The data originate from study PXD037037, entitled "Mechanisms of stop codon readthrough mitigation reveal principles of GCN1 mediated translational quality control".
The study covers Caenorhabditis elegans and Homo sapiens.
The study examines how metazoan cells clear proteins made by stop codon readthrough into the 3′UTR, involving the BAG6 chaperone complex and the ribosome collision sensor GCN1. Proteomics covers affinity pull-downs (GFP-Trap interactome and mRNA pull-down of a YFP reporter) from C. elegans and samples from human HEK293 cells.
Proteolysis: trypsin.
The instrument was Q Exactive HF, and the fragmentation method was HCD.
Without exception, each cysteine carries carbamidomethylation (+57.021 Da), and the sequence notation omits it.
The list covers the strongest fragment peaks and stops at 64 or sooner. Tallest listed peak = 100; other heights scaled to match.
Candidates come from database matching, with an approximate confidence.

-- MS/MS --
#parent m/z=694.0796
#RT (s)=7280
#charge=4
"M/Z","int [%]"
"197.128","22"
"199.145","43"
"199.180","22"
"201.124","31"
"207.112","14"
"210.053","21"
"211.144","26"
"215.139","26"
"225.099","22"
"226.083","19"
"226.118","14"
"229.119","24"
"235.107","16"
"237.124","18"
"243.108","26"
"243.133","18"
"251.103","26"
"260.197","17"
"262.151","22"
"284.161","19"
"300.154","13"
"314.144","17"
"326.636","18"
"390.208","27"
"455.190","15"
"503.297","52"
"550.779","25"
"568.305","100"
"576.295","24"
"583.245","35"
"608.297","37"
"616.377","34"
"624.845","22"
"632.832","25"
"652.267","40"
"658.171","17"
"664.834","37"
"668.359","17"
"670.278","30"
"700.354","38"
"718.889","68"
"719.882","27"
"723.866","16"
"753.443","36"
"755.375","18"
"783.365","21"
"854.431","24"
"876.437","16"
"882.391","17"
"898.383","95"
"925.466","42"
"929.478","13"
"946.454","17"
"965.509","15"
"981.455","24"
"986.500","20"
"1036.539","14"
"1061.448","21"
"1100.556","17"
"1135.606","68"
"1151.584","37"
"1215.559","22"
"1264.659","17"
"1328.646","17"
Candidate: HSTEQSLDYANQAIDAM(ox)EHILQSR
Match probability: 99%
Molecular formula: C115H181N35O43S
Monoisotopic mass: 2772.2773 Da
Explained intensity: 48%
Backbone bonds with an ion: 16 of 23
Protein match: Aminopeptidase-like protein AC3.5 (AC3.5, Q17405)
Location: 419-442
Organism: Caenorhabditis elegans
Precursor neutral mass: 2772.289 Da
Order not fixed by the main ion series: H1-S2, T3-E4, A10-Q12, A16-E18, S23-R24
Fragment matches: b8+ = 898.38; y4+ = 503.30; b6-H2O+ = 652.27; y12++ = 700.35; y10++ = 608.30; y11++ = 664.83; y10-CH4SO+ = 1151.58; y6+ = 753.44; b5+ = 583.25; y5+ = 616.38; b6+ = 670.28; y3+ = 390.21; y9++ = 550.78; y11-CH4SO++ = 632.83; y10-CH4SO++ = 576.30; b2+ = 225.10; y10+ = 1215.56; y2+ = 262.15; b7+ = 783.37; b9+ = 1061.45; y13-H2O++ = 755.38; b6-H2O++ = 326.64; y11-CH4SO+ = 1264.66; y12-CH4SO++ = 668.36; y9+ = 1100.56; y11+ = 1328.65; int. ANQ = 314.14; b4+ = 455.19; y8-CH4SO+ = 965.51; int. AID = 300.15